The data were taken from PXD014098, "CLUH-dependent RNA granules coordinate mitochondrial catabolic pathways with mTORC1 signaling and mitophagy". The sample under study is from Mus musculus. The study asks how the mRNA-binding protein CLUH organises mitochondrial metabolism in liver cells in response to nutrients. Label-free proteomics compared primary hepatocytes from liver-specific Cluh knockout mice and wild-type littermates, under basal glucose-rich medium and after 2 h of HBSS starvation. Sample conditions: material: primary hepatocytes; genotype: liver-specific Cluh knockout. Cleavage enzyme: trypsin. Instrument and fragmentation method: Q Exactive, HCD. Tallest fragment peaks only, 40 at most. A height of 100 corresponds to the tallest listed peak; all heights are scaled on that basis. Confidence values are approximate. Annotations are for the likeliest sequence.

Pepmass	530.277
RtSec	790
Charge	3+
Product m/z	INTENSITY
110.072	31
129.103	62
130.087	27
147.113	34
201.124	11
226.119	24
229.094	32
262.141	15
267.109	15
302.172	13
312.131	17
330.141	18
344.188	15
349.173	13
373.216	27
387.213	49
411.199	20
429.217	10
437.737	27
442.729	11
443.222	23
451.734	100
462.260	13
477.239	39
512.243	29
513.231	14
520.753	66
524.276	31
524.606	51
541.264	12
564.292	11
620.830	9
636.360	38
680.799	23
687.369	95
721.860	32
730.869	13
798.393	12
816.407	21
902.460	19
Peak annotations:
mz,ion
451.734,b7^2
687.369,y6
129.103,y1-18
524.606,parent-17^3
387.213,b6^2
477.239,y8^2
636.360,b5
147.113,y1
721.860,b12^2
524.276,parent-18^3
110.072,immonium H
130.087,y1-17
226.119,b2-18
443.222,b7-17^2
816.407,y7
902.460,b7
344.188,y6^2
262.141,y2
267.109,HE internal
349.173,y3
730.869,y12^2
462.260,y4
541.264,PQLSD internal
201.124,LS internal
564.292,b9^2
442.729,b7-18^2
620.830,b10^2
Candidate peptides:
1. KDRVHHEPQLSDK, very strong
PTMs: none; Bond coverage: 8 of 12; Source protein: Calumenin (Calu, O35887); Protein positions: 25-37; Protein's organism: Mus musculus; Order taken from the database: D2-H5, P8-Q9